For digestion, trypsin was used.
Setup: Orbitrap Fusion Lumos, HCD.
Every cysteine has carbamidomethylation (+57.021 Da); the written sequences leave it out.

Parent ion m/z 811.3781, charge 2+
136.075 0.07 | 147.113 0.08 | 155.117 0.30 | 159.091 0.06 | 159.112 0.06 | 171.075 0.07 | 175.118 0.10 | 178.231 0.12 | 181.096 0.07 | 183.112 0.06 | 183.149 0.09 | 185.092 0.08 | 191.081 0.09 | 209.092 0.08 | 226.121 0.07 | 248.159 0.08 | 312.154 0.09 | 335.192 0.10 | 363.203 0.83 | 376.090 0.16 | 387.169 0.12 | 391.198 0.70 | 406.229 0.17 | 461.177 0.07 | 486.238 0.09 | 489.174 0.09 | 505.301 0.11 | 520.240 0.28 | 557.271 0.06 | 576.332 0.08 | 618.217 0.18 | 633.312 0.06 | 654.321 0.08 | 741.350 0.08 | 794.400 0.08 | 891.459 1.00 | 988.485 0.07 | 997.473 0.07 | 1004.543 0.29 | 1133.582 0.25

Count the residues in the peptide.
15 residues long.

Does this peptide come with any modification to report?
Yes. To report: cyclisation to pyroglutamate on the N-terminus and phosphorylation on S3.

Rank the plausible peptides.
[-17.0265]-QPS[+79.9663]IELPSMAVASTK
Assignment confidence: 99%

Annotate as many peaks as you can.
147.11 is y1; 181.10 is a2; 185.09 is internal PS; 191.08 is b2-H2O; 209.09 is b2; 248.16 is y2; 335.19 is y3; 376.09 is b3; 387.17 is internal PSMA; 391.20 is b4-H3PO4; 406.23 is y4; 461.18 is a4; 486.24 is internal PSMAV; 489.17 is b4; 505.30 is y5; 520.24 is b5-H3PO4; 557.27 is internal PSMAVA; 576.33 is y6; 618.22 is b5; 794.40 is y8; 891.46 is y9; 1004.54 is y10; 1133.58 is y11

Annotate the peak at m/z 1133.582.
At m/z 1133.582: y11, corresponding to the last 11 residues (ELPSMAVASTK), charge 1+.

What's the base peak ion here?
m/z 891.459 is due to y9, that is, the last 9 residues (PSMAVASTK), charge 1+.

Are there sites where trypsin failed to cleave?
No, none.

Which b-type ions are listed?
b2, b3, b4 and b5.